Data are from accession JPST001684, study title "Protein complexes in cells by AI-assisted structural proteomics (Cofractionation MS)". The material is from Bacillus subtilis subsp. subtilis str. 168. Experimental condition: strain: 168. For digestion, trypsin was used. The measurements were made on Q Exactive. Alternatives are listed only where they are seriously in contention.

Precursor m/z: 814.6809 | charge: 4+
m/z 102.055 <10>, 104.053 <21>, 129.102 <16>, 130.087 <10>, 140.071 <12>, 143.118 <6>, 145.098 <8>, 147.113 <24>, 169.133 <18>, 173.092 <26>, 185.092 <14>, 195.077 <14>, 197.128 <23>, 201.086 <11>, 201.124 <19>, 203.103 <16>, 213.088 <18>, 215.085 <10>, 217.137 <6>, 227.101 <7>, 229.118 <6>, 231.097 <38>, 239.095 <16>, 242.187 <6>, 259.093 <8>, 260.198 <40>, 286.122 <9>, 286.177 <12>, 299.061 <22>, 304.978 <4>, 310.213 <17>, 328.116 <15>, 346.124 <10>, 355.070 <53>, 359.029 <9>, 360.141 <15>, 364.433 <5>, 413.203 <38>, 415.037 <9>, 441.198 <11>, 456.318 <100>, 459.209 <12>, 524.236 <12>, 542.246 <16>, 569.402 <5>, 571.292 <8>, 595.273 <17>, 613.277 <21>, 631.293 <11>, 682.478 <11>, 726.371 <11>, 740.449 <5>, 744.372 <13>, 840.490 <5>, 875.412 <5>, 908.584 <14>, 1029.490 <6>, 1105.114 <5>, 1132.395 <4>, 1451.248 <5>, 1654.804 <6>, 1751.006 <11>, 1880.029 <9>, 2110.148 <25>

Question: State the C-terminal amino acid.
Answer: Lysine, i.e. K.

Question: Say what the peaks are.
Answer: y4 (456.32), y2 (260.20), b2 (231.10), internal-TA (173.09), y19 (2110.15), y1 (147.11), internal-PV (197.13), b6-H2O (613.28), imm(M) (104.05), internal-VT (201.12), internal-PV-CO (169.13), b2-H2O (213.09), internal-LPV (310.21), a2 (203.10), y1-H2O (129.10), b5-H2O (542.25), internal-TEE (360.14), b3-H2O (328.12), y8 (908.58), b7 (744.37), b4 (459.21), internal-ITA (286.18), b6 (631.29), b7-H2O (726.37), y16 (1751.01), y6 (682.48), b4-H2O (441.20), internal-EA (201.09), a1 (102.06), b3 (346.12), y1-NH3 (130.09), y17 (1880.03), internal-EE (259.09), internal-TA-CO (145.10), internal-PE (227.10), internal-DI (229.12), y2-H2O (242.19), b10-H2O (1029.49), y20++ (1105.11), y13++ (740.45), b8 (875.41), y5 (569.40), y15++ (840.49)

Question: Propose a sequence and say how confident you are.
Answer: ETDITALMTAVTEEAEASLNRTPELLPVLK [secure, 99%]